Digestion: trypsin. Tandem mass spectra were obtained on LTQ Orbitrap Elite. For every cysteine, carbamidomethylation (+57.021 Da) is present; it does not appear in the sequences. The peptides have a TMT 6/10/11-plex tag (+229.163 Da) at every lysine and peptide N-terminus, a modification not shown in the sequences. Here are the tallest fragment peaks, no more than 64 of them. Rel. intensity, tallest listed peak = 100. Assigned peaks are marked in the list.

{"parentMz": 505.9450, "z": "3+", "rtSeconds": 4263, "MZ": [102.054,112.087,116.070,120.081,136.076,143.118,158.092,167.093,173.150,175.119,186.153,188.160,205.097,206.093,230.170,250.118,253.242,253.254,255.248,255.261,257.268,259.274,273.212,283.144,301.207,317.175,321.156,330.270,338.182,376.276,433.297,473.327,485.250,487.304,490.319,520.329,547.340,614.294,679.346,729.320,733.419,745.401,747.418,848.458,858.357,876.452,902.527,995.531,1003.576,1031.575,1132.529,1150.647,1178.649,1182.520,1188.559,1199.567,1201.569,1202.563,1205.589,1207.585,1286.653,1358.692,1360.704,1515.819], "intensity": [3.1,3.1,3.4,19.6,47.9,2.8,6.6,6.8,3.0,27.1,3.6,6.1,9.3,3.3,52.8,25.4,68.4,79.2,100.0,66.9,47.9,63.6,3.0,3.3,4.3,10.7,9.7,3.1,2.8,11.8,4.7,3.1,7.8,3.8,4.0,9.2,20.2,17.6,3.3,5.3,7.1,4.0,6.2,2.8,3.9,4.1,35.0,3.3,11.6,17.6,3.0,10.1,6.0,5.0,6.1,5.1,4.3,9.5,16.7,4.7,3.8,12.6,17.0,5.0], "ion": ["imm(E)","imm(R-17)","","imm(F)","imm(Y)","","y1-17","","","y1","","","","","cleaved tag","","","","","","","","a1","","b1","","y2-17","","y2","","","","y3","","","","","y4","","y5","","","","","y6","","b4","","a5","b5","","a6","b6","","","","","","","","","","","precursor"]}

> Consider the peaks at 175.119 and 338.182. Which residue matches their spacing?
The gap amounts to 163.063; the matching residue is tyrosine (Y) at residue mass 163.063.

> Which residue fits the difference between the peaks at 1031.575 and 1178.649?
Gap: 147.074 | Match: phenylalanine (F) | Residue mass: 147.068

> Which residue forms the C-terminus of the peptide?
R (arginine).

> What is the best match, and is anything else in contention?
1) AKEDEFYR: very high

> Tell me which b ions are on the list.
b1, b4, b5 and b6.

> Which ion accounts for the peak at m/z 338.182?
The ion y2 accounts for m/z 338.182: the last 2 residues (YR), charge 1+.

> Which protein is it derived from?
Small subunit ribosomal protein S9 (MGAL_10B036951, A0A8B6GKA0), residues 184 to 191.

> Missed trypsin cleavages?
Cleavage was missed after K2, for a total of 1.